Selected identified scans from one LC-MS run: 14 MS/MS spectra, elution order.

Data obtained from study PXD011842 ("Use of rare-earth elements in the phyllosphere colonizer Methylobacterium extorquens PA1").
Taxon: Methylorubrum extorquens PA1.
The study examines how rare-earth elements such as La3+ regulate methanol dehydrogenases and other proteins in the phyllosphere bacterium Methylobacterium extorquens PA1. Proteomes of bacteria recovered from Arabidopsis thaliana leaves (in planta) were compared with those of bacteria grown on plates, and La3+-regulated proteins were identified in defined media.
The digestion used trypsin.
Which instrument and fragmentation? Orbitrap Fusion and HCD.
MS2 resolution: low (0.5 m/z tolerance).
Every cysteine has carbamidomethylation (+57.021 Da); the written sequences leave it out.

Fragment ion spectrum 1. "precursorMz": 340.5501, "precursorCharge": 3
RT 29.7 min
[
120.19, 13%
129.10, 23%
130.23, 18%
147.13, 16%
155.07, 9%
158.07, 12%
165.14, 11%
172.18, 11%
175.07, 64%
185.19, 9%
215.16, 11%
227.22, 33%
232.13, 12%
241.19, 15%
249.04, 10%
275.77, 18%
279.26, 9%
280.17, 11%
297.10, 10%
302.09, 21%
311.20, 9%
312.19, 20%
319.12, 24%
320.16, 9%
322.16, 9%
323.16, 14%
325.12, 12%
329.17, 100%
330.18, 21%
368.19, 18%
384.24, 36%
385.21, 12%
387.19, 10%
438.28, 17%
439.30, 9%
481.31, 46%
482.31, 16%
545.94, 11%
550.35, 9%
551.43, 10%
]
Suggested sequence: AKALPPLPGR 0.99
Chemical formula: C47H82N14O11
Bond coverage: 5 of 9
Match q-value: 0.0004
Protein's organism: Methylorubrum extorquens
Labelled peaks:
m/z 158.07: y1-NH3
m/z 172.18: a2
m/z 175.07: y1
m/z 232.13: y2
m/z 241.19: b5^2
m/z 311.20: y3-H2O
m/z 312.19: y3-NH3
m/z 329.17: y3
m/z 384.24: b4
m/z 385.21: b4 13C
m/z 481.31: b5
m/z 482.31: b5 13C

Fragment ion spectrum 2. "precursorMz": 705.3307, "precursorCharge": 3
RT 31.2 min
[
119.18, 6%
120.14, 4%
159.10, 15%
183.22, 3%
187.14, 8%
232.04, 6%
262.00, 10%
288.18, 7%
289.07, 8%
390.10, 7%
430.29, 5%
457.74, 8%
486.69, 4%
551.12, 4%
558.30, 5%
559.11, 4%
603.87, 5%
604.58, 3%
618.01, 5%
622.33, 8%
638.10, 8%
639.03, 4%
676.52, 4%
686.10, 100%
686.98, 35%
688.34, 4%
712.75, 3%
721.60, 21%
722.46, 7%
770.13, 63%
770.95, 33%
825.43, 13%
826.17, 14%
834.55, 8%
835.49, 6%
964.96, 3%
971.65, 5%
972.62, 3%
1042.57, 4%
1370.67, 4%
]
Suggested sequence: SVTCQPAPGSSAHICTVEGR 0.90
Chemical formula: C85H140N28O31S2
Bond coverage: 10 of 19
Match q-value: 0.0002
Labelled peaks:
m/z 159.10: a2
m/z 187.14: b2
m/z 232.04: y2
m/z 288.18: b3
m/z 289.07: b5^2
m/z 430.29: b4-H2O
m/z 457.74: y13^3
m/z 558.30: b5-H2O
m/z 676.52: y19^3
m/z 686.10: y13^2
m/z 688.34: b14-H2O^2
m/z 721.60: y14^2
m/z 770.13: y15^2
m/z 834.55: y7
m/z 971.65: y8
m/z 972.62: y8 13C
m/z 1042.57: y9
m/z 1370.67: y13

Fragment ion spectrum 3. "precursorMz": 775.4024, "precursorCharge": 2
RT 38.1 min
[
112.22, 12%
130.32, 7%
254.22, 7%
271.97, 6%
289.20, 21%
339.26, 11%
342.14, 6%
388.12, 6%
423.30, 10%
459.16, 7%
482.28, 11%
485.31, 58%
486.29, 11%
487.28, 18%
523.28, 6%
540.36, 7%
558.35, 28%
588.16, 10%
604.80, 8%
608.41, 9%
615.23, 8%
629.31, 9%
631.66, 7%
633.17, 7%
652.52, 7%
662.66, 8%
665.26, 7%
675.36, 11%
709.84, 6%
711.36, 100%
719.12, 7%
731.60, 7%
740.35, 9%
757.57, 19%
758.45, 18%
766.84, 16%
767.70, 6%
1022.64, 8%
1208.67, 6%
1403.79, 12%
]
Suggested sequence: LSAAANTLRENFDK 0.99
Chemical formula: C66H108N20O23
Bond coverage: 7 of 13
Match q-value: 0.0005
Labelled peaks:
m/z 130.32: y1-NH3
m/z 254.22: b3-H2O
m/z 523.28: y4
m/z 629.31: b7
m/z 652.52: y5
m/z 675.36: y12^2
m/z 709.84: y13-H2O^2
m/z 719.12: y13^2
m/z 1022.64: y8
m/z 1403.79: b13

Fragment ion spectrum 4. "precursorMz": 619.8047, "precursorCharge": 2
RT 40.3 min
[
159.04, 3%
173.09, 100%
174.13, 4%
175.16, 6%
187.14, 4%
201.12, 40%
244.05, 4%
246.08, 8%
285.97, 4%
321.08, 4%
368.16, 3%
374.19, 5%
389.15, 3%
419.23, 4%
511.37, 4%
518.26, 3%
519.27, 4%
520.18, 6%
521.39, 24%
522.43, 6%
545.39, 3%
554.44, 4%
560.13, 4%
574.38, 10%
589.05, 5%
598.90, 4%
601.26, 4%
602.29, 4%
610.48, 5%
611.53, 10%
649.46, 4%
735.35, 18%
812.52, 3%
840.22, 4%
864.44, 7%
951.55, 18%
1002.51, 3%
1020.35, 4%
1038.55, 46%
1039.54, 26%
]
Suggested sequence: TVSSEDVFQAR 0.99
Chemical formula: C52H83N15O20
Bond coverage: 8 of 10
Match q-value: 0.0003
Labelled peaks:
m/z 173.09: a2
m/z 175.16: y1
m/z 201.12: b2
m/z 246.08: y2
m/z 368.16: y6^2
m/z 374.19: y3
m/z 521.39: y4
m/z 522.43: y4 13C
m/z 601.26: b6-H2O
m/z 611.53: p-NH3^2
m/z 735.35: y6
m/z 864.44: y7
m/z 951.55: y8
m/z 1038.55: y9
m/z 1039.54: y9 13C

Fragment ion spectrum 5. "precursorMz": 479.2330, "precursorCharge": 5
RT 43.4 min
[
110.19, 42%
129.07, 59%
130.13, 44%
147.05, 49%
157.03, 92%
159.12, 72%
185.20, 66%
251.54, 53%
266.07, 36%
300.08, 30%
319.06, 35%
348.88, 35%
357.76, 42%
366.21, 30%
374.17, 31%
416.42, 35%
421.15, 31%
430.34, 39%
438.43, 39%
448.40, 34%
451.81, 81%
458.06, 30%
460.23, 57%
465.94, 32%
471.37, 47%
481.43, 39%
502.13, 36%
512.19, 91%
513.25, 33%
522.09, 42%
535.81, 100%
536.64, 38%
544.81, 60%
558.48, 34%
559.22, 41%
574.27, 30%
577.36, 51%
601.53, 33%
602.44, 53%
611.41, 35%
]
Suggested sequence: IAWDKGCQTMIEGPGHVPMHK 0.90
Chemical formula: C104H162N30O29S3
Bond coverage: 6 of 20
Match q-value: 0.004
Protein's organism: Methylorubrum extorquens
Labelled peaks:
m/z 110.19: immonium H
m/z 147.05: y1
m/z 157.03: a2
m/z 159.12: immonium W
m/z 185.20: b2
m/z 458.06: a4
m/z 512.19: y4
m/z 513.25: y4 13C
m/z 544.81: y10^2
m/z 601.53: y11^2
m/z 611.41: y5

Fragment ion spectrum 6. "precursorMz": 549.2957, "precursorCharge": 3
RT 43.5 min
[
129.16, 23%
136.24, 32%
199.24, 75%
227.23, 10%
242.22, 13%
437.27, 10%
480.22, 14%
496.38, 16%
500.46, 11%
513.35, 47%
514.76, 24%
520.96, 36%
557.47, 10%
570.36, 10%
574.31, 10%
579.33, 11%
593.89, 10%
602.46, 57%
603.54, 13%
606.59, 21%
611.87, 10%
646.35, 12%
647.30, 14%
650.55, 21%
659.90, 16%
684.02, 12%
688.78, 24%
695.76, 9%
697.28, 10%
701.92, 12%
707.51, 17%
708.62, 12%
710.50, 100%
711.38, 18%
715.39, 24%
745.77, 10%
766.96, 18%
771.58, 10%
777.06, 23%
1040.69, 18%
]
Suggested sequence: LLTDYGFEGHPLRK 0.99
Chemical formula: C76H116N20O21
Bond coverage: 8 of 13
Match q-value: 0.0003
Protein's organism: Methylorubrum extorquens
Labelled peaks:
m/z 129.16: y1-H2O
m/z 136.24: immonium Y
m/z 199.24: a2
m/z 227.23: b2
m/z 496.38: y4-NH3
m/z 513.35: y4
m/z 520.96: y9^2
m/z 602.46: y10^2
m/z 650.55: y5
m/z 659.90: y11^2
m/z 707.51: y6
m/z 710.50: y12^2
m/z 766.96: y13^2
m/z 1040.69: y9

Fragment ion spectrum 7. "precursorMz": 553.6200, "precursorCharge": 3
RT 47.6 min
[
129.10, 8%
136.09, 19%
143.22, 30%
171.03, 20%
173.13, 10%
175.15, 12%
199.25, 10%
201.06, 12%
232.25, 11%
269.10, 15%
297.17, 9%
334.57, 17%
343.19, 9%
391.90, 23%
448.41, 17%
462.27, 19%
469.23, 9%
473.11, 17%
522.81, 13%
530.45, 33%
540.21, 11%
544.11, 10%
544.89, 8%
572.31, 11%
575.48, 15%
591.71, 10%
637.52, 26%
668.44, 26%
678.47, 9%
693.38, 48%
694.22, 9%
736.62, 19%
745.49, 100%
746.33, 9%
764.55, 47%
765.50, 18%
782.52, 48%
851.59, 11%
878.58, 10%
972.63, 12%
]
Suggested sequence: HMTVAQNIAYGLNAR 0.99
Chemical formula: C71H115N23O21S
Bond coverage: 10 of 14
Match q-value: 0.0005
Labelled peaks:
m/z 136.09: immonium Y
m/z 175.15: y1
m/z 269.10: b2
m/z 343.19: y3-NH3
m/z 391.90: b7^2
m/z 448.41: b8^2
m/z 469.23: b4
m/z 473.11: y4
m/z 530.45: y5
m/z 540.21: b5
m/z 668.44: b6
m/z 693.38: y6
m/z 694.22: y6 13C
m/z 764.55: y7
m/z 765.50: y7 13C
m/z 782.52: b7

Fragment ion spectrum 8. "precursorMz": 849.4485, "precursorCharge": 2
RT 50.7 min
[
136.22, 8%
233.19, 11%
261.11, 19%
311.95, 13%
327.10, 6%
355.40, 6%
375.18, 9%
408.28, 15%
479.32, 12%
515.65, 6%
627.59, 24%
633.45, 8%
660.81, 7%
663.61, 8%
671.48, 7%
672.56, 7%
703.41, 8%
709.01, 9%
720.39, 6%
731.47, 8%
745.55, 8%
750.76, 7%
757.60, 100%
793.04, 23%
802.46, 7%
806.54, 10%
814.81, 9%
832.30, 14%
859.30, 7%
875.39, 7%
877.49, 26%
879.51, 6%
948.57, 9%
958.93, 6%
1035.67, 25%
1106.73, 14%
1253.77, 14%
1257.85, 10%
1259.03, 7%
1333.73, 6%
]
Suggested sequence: LAPYFASAPSKAEAFK 0.99
Chemical formula: C81H120N18O22
Bond coverage: 9 of 15
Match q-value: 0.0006
Labelled peaks:
m/z 136.22: immonium Y
m/z 627.59: y12^2
m/z 663.61: b6
m/z 709.01: y13^2
m/z 757.60: y14^2
m/z 793.04: y15^2
m/z 877.49: y8
m/z 948.57: y9
m/z 1035.67: y10
m/z 1106.73: y11
m/z 1253.77: y12
m/z 1333.73: b13

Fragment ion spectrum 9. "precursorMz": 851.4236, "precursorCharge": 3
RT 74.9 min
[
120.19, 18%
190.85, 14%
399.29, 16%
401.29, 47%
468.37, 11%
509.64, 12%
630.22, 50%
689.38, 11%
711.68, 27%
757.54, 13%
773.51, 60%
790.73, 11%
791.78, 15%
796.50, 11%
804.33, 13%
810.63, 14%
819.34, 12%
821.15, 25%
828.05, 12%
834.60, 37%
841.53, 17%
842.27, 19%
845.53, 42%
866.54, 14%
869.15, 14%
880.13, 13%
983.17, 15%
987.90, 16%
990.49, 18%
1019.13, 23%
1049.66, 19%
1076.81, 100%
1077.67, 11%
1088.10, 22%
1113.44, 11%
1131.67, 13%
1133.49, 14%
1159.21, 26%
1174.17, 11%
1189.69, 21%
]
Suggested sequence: FAAFIDRADREEMEAVQGDLLR 0.90
Chemical formula: C110H174N32O36S
Bond coverage: 9 of 21
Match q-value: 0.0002
Labelled peaks:
m/z 120.19: immonium F
m/z 401.29: y3
m/z 630.22: y16^3
m/z 711.68: b12^2
m/z 773.51: y13^2
m/z 804.33: b7-NH3
m/z 841.53: b14^2
m/z 845.53: p-H2O^3
m/z 866.54: y15^2
m/z 990.49: b17^2 or b9-NH3
m/z 1019.13: b18^2
m/z 1049.66: y18-H2O^2
m/z 1076.81: b19^2
m/z 1131.67: y10
m/z 1133.49: b20^2
m/z 1189.69: b21^2

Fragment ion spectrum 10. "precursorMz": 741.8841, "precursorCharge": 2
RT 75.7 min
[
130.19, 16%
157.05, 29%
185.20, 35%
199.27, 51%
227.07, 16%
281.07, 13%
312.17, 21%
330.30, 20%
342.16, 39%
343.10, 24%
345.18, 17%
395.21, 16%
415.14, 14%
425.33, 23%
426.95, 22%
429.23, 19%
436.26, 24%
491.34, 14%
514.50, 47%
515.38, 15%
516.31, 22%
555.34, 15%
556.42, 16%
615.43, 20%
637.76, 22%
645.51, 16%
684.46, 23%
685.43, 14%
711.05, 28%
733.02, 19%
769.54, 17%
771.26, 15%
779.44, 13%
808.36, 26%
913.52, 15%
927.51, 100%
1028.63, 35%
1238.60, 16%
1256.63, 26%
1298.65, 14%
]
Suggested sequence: LIDLTWGPEDAPR 0.99
Chemical formula: C67H103N17O21
Bond coverage: 5 of 12
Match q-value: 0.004
Protein's organism: Methylorubrum extorquens
Labelled peaks:
m/z 157.05: y1-H2O
m/z 199.27: a2
m/z 227.07: b2
m/z 342.16: b3
m/z 556.42: b5
m/z 684.46: y6
m/z 685.43: y6 13C
m/z 733.02: p-H2O^2
m/z 927.51: y8
m/z 1028.63: y9
m/z 1238.60: y11-H2O
m/z 1256.63: y11

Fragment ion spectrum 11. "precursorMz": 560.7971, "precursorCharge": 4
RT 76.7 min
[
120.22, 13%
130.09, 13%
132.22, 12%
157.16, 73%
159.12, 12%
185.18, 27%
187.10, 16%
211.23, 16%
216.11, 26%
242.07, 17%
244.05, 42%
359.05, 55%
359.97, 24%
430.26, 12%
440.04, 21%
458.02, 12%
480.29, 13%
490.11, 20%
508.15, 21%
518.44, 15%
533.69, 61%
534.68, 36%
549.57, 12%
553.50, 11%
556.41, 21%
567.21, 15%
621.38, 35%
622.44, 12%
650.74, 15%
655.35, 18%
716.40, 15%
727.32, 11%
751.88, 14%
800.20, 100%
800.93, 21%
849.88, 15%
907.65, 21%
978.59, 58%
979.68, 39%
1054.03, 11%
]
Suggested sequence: ALGWDVPAMAHIPLIHGADGAK 0.90
Chemical formula: C102H158N28O27S
Bond coverage: 9 of 21
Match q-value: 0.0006
Protein's organism: Methylorubrum extorquens
Labelled peaks:
m/z 130.09: y1-NH3
m/z 157.16: a2
m/z 159.12: immonium W
m/z 185.18: b2
m/z 242.07: b3
m/z 490.11: y10^2
m/z 518.44: y6
m/z 533.69: y16^3
m/z 556.41: p-H2O^4
m/z 650.74: y13^2
m/z 655.35: y7
m/z 751.88: y15^2
m/z 800.20: y16^2
m/z 849.88: y17^2
m/z 978.59: y10
m/z 979.68: y10 13C

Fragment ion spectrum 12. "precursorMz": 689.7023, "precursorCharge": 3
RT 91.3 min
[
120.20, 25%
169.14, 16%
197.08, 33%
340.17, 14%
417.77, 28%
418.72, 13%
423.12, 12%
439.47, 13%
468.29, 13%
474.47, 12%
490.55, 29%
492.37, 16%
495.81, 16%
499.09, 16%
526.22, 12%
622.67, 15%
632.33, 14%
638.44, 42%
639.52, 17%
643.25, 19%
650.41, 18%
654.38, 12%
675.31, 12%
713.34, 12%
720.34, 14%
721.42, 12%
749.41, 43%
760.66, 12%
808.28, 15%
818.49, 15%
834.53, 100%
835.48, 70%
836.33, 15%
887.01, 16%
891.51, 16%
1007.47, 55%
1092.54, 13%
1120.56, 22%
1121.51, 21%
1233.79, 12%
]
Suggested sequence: RMFSQVEELLPVISFGSK 0.90
Chemical formula: C94H151N23O27S
Bond coverage: 6 of 17
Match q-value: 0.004
Protein's organism: Methylorubrum extorquens
Labelled peaks:
m/z 120.20: immonium F
m/z 417.77: y8^2
m/z 474.47: y9^2
m/z 632.33: b5-H2O
m/z 638.44: y6
m/z 639.52: y6 13C
m/z 650.41: b5
m/z 720.34: y7-NH3
m/z 749.41: b6
m/z 834.53: y8
m/z 1007.47: b8
m/z 1120.56: b9
m/z 1233.79: b10

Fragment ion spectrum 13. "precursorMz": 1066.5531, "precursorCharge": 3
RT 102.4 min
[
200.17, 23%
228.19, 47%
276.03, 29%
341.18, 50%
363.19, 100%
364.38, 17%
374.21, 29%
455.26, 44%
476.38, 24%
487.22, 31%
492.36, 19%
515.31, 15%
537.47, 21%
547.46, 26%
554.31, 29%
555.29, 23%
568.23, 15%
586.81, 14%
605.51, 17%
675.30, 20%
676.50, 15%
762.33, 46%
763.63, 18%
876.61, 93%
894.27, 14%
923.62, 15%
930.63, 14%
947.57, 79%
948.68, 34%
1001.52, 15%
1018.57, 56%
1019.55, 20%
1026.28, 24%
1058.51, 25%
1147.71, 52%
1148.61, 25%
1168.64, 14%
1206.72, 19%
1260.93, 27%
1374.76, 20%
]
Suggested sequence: NLINVLDTGAANLTNADLNLEAANSQALSTR 0.99
Chemical formula: C133H225N41O50
Bond coverage: 18 of 30
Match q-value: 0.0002
Labelled peaks:
m/z 200.17: a2
m/z 228.19: b2
m/z 276.03: y2
m/z 341.18: b3
m/z 363.19: y3
m/z 364.38: y3 13C
m/z 455.26: b4
m/z 476.38: y4
m/z 537.47: b5-NH3
m/z 547.46: y5
m/z 554.31: b5
m/z 675.30: y6
m/z 762.33: y7
m/z 876.61: y8
m/z 894.27: y17^2
m/z 923.62: b9-NH3
m/z 930.63: y9-NH3
m/z 947.57: y9
m/z 948.68: y9 13C
m/z 1001.52: y19^2 or y10-NH3
m/z 1018.57: y10
m/z 1019.55: y10 13C
m/z 1026.28: b20^2
m/z 1058.51: y20^2
m/z 1147.71: y11
m/z 1148.61: y11 13C
m/z 1168.64: a12
m/z 1260.93: y12
m/z 1374.76: y13

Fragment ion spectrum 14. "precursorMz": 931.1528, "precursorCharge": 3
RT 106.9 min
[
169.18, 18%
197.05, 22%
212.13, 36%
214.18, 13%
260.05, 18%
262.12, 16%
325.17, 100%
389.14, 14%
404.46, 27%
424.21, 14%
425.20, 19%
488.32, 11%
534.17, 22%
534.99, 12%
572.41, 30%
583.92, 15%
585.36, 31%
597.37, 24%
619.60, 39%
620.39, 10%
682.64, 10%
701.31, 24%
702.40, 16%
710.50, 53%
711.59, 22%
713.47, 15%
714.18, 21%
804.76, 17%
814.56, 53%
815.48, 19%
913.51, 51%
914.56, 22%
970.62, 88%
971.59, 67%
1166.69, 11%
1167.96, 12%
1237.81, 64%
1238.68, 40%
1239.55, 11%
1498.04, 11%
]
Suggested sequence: IPGLTEVPYPVQMEPNLVIEFYSR 0.90
Chemical formula: C130H199N29O37S
Bond coverage: 13 of 23
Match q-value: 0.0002
Protein's organism: Methylorubrum extorquens
Labelled peaks:
m/z 262.12: y2
m/z 404.46: b8^2
m/z 425.20: y3
m/z 572.41: y4
m/z 583.92: b11^2
m/z 619.60: y10^2
m/z 701.31: y5
m/z 710.50: b7
m/z 711.59: b7 13C
m/z 713.47: b13^2
m/z 814.56: y6
m/z 815.48: y6 13C
m/z 913.51: y7
m/z 914.56: y7 13C
m/z 970.62: b9
m/z 971.59: b9 13C
m/z 1166.69: b11
m/z 1237.81: y10
m/z 1238.68: y10 13C
m/z 1498.04: y12